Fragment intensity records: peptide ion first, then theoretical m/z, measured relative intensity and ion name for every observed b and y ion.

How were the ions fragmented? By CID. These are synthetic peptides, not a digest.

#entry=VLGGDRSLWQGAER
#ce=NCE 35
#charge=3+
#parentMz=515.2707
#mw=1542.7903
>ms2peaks
[175.1190, 1%] = y1
[188.1030, 1%] = y3^2
[213.1598, 6%] = b2
[270.1812, 1%] = b3
[280.6430, 1%] = y5^2
[304.1616, 1%] = y2
[327.2027, 1%] = b4
[343.1850, 1%] = b7^2
[373.6826, 2%] = y6^2
[375.1987, 1%] = y3
[399.7271, 1%] = b8^2
[430.2247, 1%] = y7^2
[432.2201, 3%] = y4
[442.2296, 1%] = b5
[492.7667, 2%] = b9^2
[551.7913, 1%] = y9^2
[556.7960, 4%] = b10^2
[560.2787, 2%] = y5
[585.3067, 1%] = b11^2
[598.3307, 1%] = b6
[609.3047, 1%] = y10^2
[620.8253, 1%] = b12^2
[637.8154, 2%] = y11^2
[666.3262, 100%] = y12^2
[685.3466, 1%] = b13^2
[685.3628, 1%] = b7
[722.8682, 4%] = y13^2
[746.3580, 1%] = y6
[798.4468, 1%] = b8
[859.4421, 1%] = y7
[946.4741, 1%] = y8
[984.5261, 1%] = b9
[1112.5847, 1%] = b10

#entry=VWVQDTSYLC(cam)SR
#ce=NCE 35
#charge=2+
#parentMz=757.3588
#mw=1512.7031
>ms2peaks
[262.1510, 7%] = y2
[286.1550, 55%] = b2
[385.2234, 20%] = b3
[422.1816, 39%] = y3
[501.2215, 1%] = y8^2
[513.2820, 11%] = b4
[535.2657, 40%] = y4
[565.2507, 3%] = y9^2
[614.7850, 38%] = y10^2
[628.3090, 15%] = b5
[698.3290, 30%] = y5
[707.8246, 14%] = y11^2
[729.3566, 25%] = b6
[785.3610, 38%] = y6
[816.3887, 5%] = b7
[886.4088, 41%] = y7
[979.4520, 14%] = b8
[1001.4357, 67%] = y8
[1092.5360, 18%] = b9
[1129.4943, 100%] = y9
[1228.5626, 99%] = y10
[1252.5667, 11%] = b10
[1339.5988, 3%] = b11

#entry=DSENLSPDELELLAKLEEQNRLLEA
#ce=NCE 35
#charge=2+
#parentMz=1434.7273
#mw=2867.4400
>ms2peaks
[445.2657, 1%] = y4
[446.1518, 2%] = b4
[559.2358, 8%] = b5
[601.3668, 8%] = y5
[646.2679, 7%] = b6
[707.3884, 1%] = y12^2
[715.4097, 11%] = y6
[743.3206, 2%] = b7
[763.9305, 1%] = y13^2
[820.4725, 3%] = y14^2
[827.9122, 6%] = b15^2
[843.4683, 28%] = y7
[858.3476, 2%] = b8
[884.4542, 7%] = b16^2
[884.9938, 7%] = y15^2
[941.5358, 2%] = y16^2
[948.9755, 2%] = b17^2
[972.5109, 45%] = y8
[987.3901, 4%] = b9
[1013.4968, 7%] = b18^2
[1063.5706, 2%] = y18^2
[1077.5261, 2%] = b19^2
[1100.4742, 5%] = b10
[1101.5535, 62%] = y9
[1134.5475, 2%] = b20^2
[1212.5980, 31%] = b21^2
[1214.6376, 100%] = y10
[1229.5168, 8%] = b11
[1325.6821, 53%] = b23^2
[1333.6978, 23%] = y23^2
[1342.6008, 74%] = b12
[1342.7325, 74%] = y11
[1377.2139, 9%] = y24^2
[1390.2035, 1%] = b24^2
[1413.7697, 36%] = y12
[1455.6849, 8%] = b13
[1526.7220, 47%] = b14
[1526.8536, 47%] = y13
[1639.9377, 33%] = y14
[1654.8170, 3%] = b15
[1767.9011, 9%] = b16
[1768.9803, 35%] = y15
[1882.0645, 13%] = y16
[1896.9437, 7%] = b17

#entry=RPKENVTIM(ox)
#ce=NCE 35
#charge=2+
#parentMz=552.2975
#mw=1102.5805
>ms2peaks
[166.0532, 32%] = y1
[254.1611, 42%] = b2
[279.1373, 46%] = y2
[313.1745, 2%] = b5^2
[362.7086, 7%] = b6^2
[380.1850, 17%] = y3
[382.2561, 12%] = b3
[413.2325, 14%] = b7^2
[469.7745, 98%] = b8^2
[474.2469, 1%] = y8^2
[479.2534, 5%] = y4
[511.2987, 36%] = b4
[593.2963, 4%] = y5
[625.3416, 11%] = b5
[722.3389, 1%] = y6
[724.4100, 64%] = b6
[825.4577, 46%] = b7
[850.4339, 20%] = y7
[938.5418, 100%] = b8
[947.4866, 4%] = y8

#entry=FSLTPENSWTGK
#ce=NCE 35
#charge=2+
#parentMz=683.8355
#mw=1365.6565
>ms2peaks
[204.1343, 1%] = y2
[235.1077, 3%] = b2
[305.1819, 2%] = y3
[348.1918, 1%] = b3
[411.1931, 1%] = y7^2
[449.2395, 24%] = b4
[459.7194, 12%] = y8^2
[491.2613, 2%] = y4
[510.2433, 5%] = y9^2
[566.7853, 5%] = y10^2
[578.2933, 3%] = y5
[610.3013, 2%] = y11^2
[675.3348, 50%] = b6
[692.3362, 1%] = y6
[789.3777, 1%] = b7
[821.3788, 1%] = y7
[918.4316, 100%] = y8
[1019.4792, 20%] = y9
[1062.4891, 1%] = b9
[1132.5634, 4%] = y10
[1163.5367, 1%] = b10
[1219.5953, 1%] = y11
[1220.5582, 1%] = b11

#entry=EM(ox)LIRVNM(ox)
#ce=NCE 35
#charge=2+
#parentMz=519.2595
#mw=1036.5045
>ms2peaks
[166.0532, 12%] = y1
[268.1365, 1%] = y4^2
[277.0853, 5%] = b2
[280.0962, 37%] = y2
[330.1809, 1%] = b5^2
[379.1646, 18%] = y3
[381.2206, 3%] = y6^2
[390.1693, 4%] = b3
[436.7366, 3%] = b7^2
[503.2534, 6%] = b4
[535.2657, 100%] = y4
[648.3497, 22%] = y5
[659.3545, 5%] = b5
[758.4229, 7%] = b6
[761.4338, 20%] = y6
[872.4658, 7%] = b7
[908.4692, 1%] = y7

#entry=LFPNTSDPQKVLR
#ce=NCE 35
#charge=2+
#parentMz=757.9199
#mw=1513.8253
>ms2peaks
[261.1598, 1%] = b2
[288.2030, 1%] = y2
[358.2125, 1%] = b3
[370.7425, 1%] = y6^2
[387.2714, 1%] = y3
[428.2560, 1%] = y7^2
[472.2554, 1%] = b4
[515.3664, 7%] = y4
[522.2958, 1%] = y9^2
[564.7878, 1%] = b10^2
[573.3031, 1%] = b5
[579.3173, 1%] = y10^2
[614.3220, 1%] = b11^2
[627.8437, 100%] = y11^2
[643.4250, 1%] = y5
[660.3351, 1%] = b6
[701.3779, 5%] = y12^2
[740.4777, 19%] = y6
[775.3621, 2%] = b7
[855.5047, 2%] = y7
[872.4149, 1%] = b8
[942.5367, 3%] = y8
[1000.4734, 1%] = b9
[1043.5844, 2%] = y9
[1128.5684, 1%] = b10
[1157.6273, 1%] = y10
[1227.6368, 1%] = b11
[1254.6801, 5%] = y11
[1340.7208, 1%] = b12
[1401.7485, 1%] = y12

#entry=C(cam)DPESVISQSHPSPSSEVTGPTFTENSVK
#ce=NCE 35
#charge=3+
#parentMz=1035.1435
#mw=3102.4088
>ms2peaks
[333.2133, 1%] = y3
[339.1768, 1%] = y6^2
[373.1176, 1%] = b3
[447.2562, 2%] = y4
[502.1602, 7%] = b4
[511.7613, 7%] = y9^2
[540.2720, 4%] = y10^2
[576.2988, 4%] = y5
[589.1923, 2%] = b5
[620.7668, 3%] = b11^2
[640.3301, 2%] = y12^2
[669.2932, 5%] = b12^2
[677.3464, 8%] = y6
[688.2607, 19%] = b6
[704.8514, 4%] = y13^2
[712.8091, 5%] = b13^2
[748.3674, 2%] = y14^2
[761.3356, 1%] = b14^2
[801.3447, 28%] = b7
[824.4149, 10%] = y7
[840.4098, 25%] = y16^2
[848.3676, 6%] = b16^2
[888.3768, 11%] = b8
[912.8889, 16%] = b17^2
[925.4625, 12%] = y8
[932.4521, 39%] = y18^2
[962.4231, 42%] = b18^2
[1000.9816, 15%] = y19^2
[1012.9469, 32%] = b19^2
[1016.4354, 74%] = b9
[1022.5153, 58%] = y9
[1041.4576, 3%] = b20^2
[1044.4977, 8%] = y20^2
[1079.5367, 47%] = y10
[1089.9840, 18%] = b21^2
[1103.4674, 7%] = b10
[1108.5270, 8%] = y21^2
[1140.5079, 6%] = b22^2
[1152.0430, 87%] = y22^2
[1180.5845, 55%] = y11
[1208.5850, 100%] = y23^2
[1214.0421, 5%] = b23^2
[1240.5262, 15%] = b11
[1258.1191, 21%] = y24^2
[1264.5659, 4%] = b24^2
[1279.6528, 11%] = y12
[1301.6353, 30%] = y25^2
[1329.0873, 4%] = b25^2
[1337.5791, 3%] = b12
[1366.1565, 3%] = y26^2
[1408.6954, 6%] = y13
[1414.6829, 84%] = y27^2
[1424.6111, 6%] = b13
[1429.6248, 3%] = b27^2
[1472.1963, 7%] = y28^2
[1479.1589, 4%] = b28^2
[1495.7275, 5%] = y14
[1521.6638, 2%] = b14
[1582.7595, 2%] = y15
[1608.6959, 2%] = b15
[1679.8123, 1%] = y16
[1824.7705, 3%] = b17
[1863.8971, 3%] = y18
[1923.8389, 1%] = b18

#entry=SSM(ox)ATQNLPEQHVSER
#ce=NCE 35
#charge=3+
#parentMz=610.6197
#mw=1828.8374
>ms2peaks
[175.0713, 1%] = b2
[175.1190, 1%] = y1
[196.1004, 1%] = y3^2
[304.1616, 3%] = y2
[314.1641, 1%] = y5^2
[322.1067, 6%] = b3
[378.1934, 2%] = y6^2
[391.1936, 6%] = y3
[393.1439, 7%] = b4
[442.7147, 1%] = y7^2
[490.2620, 5%] = y4
[491.2411, 73%] = y8^2
[494.1915, 5%] = b5
[547.7831, 21%] = y9^2
[604.8046, 20%] = y10^2
[622.2501, 1%] = b6
[627.3209, 3%] = y5
[668.8339, 26%] = y11^2
[719.3577, 74%] = y12^2
[720.3328, 9%] = b13^2
[736.2930, 4%] = b7
[754.8762, 100%] = y13^2
[755.3795, 100%] = y6
[763.8488, 1%] = b14^2
[828.3701, 39%] = b15^2
[828.3939, 39%] = y14^2
[849.3771, 13%] = b8
[871.9100, 1%] = y15^2
[884.4221, 1%] = y7
[946.4299, 1%] = b9
[981.4749, 17%] = y8
[1075.4724, 1%] = b10
[1094.5588, 1%] = y9
[1203.5310, 1%] = b11
[1208.6018, 1%] = y10
[1336.6604, 1%] = y11

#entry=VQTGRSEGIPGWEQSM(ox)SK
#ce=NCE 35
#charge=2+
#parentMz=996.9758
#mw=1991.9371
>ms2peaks
[329.1819, 1%] = b3
[381.1802, 1%] = y3
[386.2034, 1%] = b4
[468.2122, 2%] = y4
[513.2723, 1%] = b10^2
[533.2371, 1%] = y9^2
[542.3045, 2%] = b5
[596.2708, 4%] = y5
[618.2899, 1%] = y11^2
[629.3365, 1%] = b6
[725.3134, 4%] = y6
[726.3272, 1%] = y13^2
[758.3792, 11%] = b7
[763.3734, 1%] = b14^2
[804.3777, 1%] = y14^2
[806.8893, 1%] = b15^2
[815.4006, 5%] = b8
[832.8885, 3%] = y15^2
[880.4070, 2%] = b16^2
[883.4124, 7%] = y16^2
[911.3928, 3%] = y7
[923.9230, 3%] = b17^2
[928.4847, 100%] = b9
[947.4416, 4%] = y17^2
[968.4142, 3%] = y8
[1025.5375, 2%] = b10
[1065.4669, 62%] = y9
[1082.5588, 2%] = b11
[1178.5510, 2%] = y10
[1235.5725, 7%] = y11
[1268.6382, 9%] = b12
[1364.6151, 1%] = y12
[1397.6808, 11%] = b13
[1451.6471, 1%] = y13
[1525.7394, 6%] = b14
[1607.7483, 1%] = y14
[1612.7714, 1%] = b15
[1664.7697, 1%] = y15
[1759.8068, 1%] = b16
[1765.8174, 1%] = y16
[1846.8389, 1%] = b17

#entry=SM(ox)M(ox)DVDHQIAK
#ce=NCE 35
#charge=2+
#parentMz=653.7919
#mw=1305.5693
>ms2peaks
[218.1499, 30%] = y2
[235.0747, 19%] = b2
[298.6794, 1%] = y5^2
[331.2340, 21%] = y3
[382.1101, 5%] = b3
[405.7271, 2%] = y7^2
[424.6493, 1%] = b7^2
[459.2926, 27%] = y4
[463.2405, 2%] = y8^2
[488.6786, 9%] = b8^2
[497.1371, 30%] = b4
[536.7582, 84%] = y9^2
[545.2206, 8%] = b9^2
[580.7392, 27%] = b10^2
[596.2054, 100%] = b5
[596.3515, 100%] = y5
[610.2759, 22%] = y10^2
[711.2324, 100%] = b6
[711.3784, 100%] = y6
[810.4468, 52%] = y7
[848.2913, 23%] = b7
[925.4738, 45%] = y8
[976.3499, 19%] = b8
[1072.5092, 42%] = y9
[1089.4340, 51%] = b9
[1160.4711, 42%] = b10

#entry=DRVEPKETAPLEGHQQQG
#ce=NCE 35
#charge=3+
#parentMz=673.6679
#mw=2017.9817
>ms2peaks
[204.0979, 2%] = y2
[272.1353, 5%] = b2
[299.1406, 1%] = y5^2
[299.1532, 1%] = b5^2
[332.1565, 4%] = y3
[363.2007, 2%] = b6^2
[371.2037, 5%] = b3
[427.7220, 14%] = b7^2
[460.2150, 10%] = y4
[478.2458, 6%] = b8^2
[497.2411, 40%] = y9^2
[500.2463, 100%] = b4
[513.7643, 37%] = b9^2
[532.7596, 6%] = y10^2
[562.2908, 6%] = b10^2
[583.2834, 3%] = y11^2
[597.2739, 17%] = y5
[597.2991, 17%] = b5
[618.8328, 14%] = b11^2
[647.8047, 3%] = y12^2
[654.2954, 19%] = y6
[683.3541, 5%] = b12^2
[725.3940, 16%] = b6
[760.3786, 25%] = y14^2
[780.3943, 46%] = b14^2
[783.3380, 11%] = y7
[844.4235, 45%] = b15^2
[854.4366, 8%] = b7
[874.4341, 2%] = y16^2
[896.4221, 6%] = y8
[908.4528, 66%] = b16^2
[952.4847, 1%] = y17^2
[955.4843, 1%] = b8
[972.4821, 1%] = b17^2
[993.4749, 87%] = y9
[1026.5215, 25%] = b9
[1064.5120, 7%] = y10
[1165.5596, 4%] = y11
[1236.6583, 1%] = b11
[1294.6022, 1%] = y12
[1365.7009, 1%] = b12